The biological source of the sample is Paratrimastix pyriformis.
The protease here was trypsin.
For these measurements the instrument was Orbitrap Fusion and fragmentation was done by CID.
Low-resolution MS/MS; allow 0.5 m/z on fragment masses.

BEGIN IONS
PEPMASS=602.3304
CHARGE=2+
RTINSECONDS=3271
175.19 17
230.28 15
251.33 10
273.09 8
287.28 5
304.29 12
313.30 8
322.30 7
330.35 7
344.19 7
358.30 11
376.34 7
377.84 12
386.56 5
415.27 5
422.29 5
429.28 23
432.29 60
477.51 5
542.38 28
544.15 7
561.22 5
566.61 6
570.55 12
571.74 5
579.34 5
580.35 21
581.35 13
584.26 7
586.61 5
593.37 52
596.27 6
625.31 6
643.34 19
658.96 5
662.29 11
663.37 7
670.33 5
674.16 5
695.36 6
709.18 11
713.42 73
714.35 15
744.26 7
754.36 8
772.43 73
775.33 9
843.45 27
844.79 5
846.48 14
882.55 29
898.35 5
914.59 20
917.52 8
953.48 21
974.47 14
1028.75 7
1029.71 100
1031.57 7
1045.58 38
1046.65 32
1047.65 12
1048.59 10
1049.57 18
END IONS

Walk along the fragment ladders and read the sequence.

Precursor record: m/z 602.3304 | charge 2+ | neutral mass 1202.646 Da.

From the C-terminus, the y series, with water plus one proton (19.018) as its origin:
y1 175.19: +156.17 = R
y 432.29: +257.10 = a gap (could be A + W, or C(+57.02) + P, or E + Q, or R + T, in either order)
y 561.22: +128.93 = E
y 662.29: +101.07 = T
y 775.33: +113.04 = L/I
y 846.48: +71.15 = A
y 917.52: +71.04 = A
Last y -> MH+ (whole peptide): 286.13 = G with the terminal +229.16

b series from the N-terminal end, starting value H+ (1.007):
b1 287.28: +286.27 = G with the terminal +229.16
b2 358.30: +71.02 = A
b3 429.28: +70.98 = A
b4 542.38: +113.10 = L/I
b5 643.34: +100.96 = T
b6 772.43: +129.09 = E
b7 843.45: +71.02 = A
b8 914.59: +71.14 = A
b9 1029.71: +115.12 = D
Last b -> MH+ - H2O (whole peptide): 155.93 = R

The peptide comes out as [+229.1629]-GAALTEAADR, calculated mass 1202.646 Da. Note that the steps do not separate L from I.

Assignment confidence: firm
Assignments:
y1: 175.19
y2-NH3: 273.09
b1: 287.28
a2: 330.35
y3-NH3: 344.19
b2: 358.30
y4-NH3: 415.27
b3: 429.28
y4: 432.29
b4: 542.38
y5: 561.22
prec-H2O^2: 593.37
b5: 643.34
y6: 662.29
b6: 772.43
y7: 775.33
b7: 843.45
y8: 846.48
b8: 914.59
y9: 917.52
b9: 1029.71